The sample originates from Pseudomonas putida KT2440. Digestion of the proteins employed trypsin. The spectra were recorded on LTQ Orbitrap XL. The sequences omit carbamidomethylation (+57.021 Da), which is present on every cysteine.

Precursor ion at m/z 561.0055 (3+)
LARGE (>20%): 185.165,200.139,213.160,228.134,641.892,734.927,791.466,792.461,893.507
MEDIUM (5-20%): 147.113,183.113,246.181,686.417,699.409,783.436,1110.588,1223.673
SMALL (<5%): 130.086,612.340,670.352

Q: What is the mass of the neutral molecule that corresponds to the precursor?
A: Neutral mass = 3 × (m/z − 1.00728) = 1679.995 Da.

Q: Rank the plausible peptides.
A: VLADDRLVIGGVNLVK
Chance of being right: 99%

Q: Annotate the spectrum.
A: 147.113 = y1 | 246.181 = y2 | 686.417 = y7 | 641.892 = y12++ | 699.409 = y13++ | 734.927 = y14++ | 791.466 = y15++ | 213.160 = b2 | 670.352 = b6 | 783.436 = b7 | 130.086 = y1-NH3 | 185.165 = a2 | 200.139 = int. NL-CO | 228.134 = int. NL

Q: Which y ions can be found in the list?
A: y1, y2, y7, y12, y13, y14 and y15.

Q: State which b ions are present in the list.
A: b2, b6 and b7.